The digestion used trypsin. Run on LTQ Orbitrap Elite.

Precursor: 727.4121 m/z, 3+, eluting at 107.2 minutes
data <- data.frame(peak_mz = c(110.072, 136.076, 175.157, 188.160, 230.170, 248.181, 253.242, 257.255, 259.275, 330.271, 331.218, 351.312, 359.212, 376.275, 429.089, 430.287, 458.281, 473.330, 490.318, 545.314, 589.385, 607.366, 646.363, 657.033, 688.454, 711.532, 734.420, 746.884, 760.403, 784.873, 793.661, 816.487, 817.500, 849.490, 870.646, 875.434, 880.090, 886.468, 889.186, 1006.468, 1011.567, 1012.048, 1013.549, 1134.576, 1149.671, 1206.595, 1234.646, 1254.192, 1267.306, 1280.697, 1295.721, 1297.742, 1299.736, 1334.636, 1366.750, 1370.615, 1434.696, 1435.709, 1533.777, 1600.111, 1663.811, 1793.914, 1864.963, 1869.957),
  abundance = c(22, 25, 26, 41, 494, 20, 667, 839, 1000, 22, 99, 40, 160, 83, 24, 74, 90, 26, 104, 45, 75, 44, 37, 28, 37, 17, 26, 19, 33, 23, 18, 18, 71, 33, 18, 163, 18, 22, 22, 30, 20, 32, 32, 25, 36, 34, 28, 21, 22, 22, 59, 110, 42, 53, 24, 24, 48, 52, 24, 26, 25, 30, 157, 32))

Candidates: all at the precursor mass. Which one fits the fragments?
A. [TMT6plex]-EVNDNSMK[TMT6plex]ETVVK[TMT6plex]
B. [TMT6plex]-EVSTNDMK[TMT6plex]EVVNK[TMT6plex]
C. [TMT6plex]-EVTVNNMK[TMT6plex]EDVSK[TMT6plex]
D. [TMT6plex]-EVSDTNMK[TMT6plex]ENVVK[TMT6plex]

B

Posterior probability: 99%
Explained peaks: 230.170 = intact tag, 331.218 = a1, 359.212 = b1, 376.275 = y1, 430.287 = a2, 458.281 = b2, 490.318 = y2, 545.314 = b3, 589.385 = y3, 646.363 = b4, 688.454 = y4, 746.884 = b9^2, 760.403 = b5, 817.500 = y5, 875.434 = b6, 1006.468 = b7